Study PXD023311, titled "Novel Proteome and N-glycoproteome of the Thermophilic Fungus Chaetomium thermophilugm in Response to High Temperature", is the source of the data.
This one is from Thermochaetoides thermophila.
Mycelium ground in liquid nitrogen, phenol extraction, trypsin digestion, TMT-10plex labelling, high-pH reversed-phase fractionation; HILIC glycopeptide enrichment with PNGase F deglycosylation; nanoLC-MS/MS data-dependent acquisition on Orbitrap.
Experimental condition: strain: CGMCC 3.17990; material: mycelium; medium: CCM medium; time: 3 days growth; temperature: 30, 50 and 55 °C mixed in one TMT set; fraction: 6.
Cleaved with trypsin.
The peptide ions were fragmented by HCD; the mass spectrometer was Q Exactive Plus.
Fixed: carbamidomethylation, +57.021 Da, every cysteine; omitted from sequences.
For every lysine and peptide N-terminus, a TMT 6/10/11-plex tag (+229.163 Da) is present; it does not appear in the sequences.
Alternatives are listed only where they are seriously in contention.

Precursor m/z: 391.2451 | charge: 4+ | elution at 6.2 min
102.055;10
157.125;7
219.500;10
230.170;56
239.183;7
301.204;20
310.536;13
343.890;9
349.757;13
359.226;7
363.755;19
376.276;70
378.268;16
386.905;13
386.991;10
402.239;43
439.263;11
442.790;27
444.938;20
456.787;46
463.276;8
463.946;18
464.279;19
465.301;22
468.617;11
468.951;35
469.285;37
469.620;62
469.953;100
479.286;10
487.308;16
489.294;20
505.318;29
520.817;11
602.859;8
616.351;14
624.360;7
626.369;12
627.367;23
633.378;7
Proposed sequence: RKGEQEK
P(correct): 0.98
Also possible: none found
Modified residues: only the fixed ones
Precursor mass error: -2.8 ppm
Intensity explained: 36%
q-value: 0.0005
Protein: Band 7 domain-containing protein (CTHT_0019930, G0S372)
Neutral mass: 1560.951 Da
Residues whose order the peaks leave open: R1-E4
Fragment ions:
102.06,imm. E
230.17,intact tag
310.54,b4+++
363.76,b2-NH3++
376.28,y1+
386.99,precursor-NH3++++
456.79,b4-NH3++
465.30,b4++
487.31,y2-H2O+
505.32,y2+
520.82,b5-NH3++
616.35,y3-NH3+
633.38,y3+